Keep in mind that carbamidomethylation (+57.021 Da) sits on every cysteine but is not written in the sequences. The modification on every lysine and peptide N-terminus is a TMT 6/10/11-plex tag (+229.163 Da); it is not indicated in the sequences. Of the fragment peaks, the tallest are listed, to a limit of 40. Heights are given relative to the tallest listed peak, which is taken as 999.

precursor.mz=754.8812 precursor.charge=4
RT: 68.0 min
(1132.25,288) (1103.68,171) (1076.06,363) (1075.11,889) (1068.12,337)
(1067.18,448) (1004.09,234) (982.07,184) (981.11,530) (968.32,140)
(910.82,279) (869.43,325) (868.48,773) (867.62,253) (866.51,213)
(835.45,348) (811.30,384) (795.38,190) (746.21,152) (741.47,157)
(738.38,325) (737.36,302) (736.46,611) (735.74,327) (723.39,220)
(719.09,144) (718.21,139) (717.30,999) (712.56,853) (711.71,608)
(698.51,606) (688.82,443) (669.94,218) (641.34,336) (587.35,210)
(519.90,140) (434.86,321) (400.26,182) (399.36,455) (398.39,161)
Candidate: GIP[Oxidation]GAVGAP[Oxidation]GPAGASGDRGEAGAAGPSGPAGP[Oxidation]R (less likely, 25%); GIP[Oxidation]GAVGAP[Oxidation]GPAGASGDRGEAGAAGPSGP[Oxidation]AGPR (less likely, 10%)
Observed mass: 3015.496 Da
Peaks accounted for (best match): y25^3 717.30, y25^2 1075.11, y16^2 712.56, b8 868.48, y9 811.30, y30^3 835.45, b5 641.34, b8 13C 869.43, b25^2 1132.25, y32^3 910.82, b21^2 1004.09, b18-H2O^2 866.51, b24^2 1103.68, b10^2 519.90, b20^2 968.32

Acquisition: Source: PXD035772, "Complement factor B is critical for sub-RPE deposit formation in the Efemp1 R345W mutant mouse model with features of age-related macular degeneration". This sample is of Mus musculus origin. Proteolysis was carried out with trypsin. Fragment spectra were generated by CID and measured on Orbitrap Fusion Lumos. Fragments were measured at unit resolution, so match them within 0.5 m/z.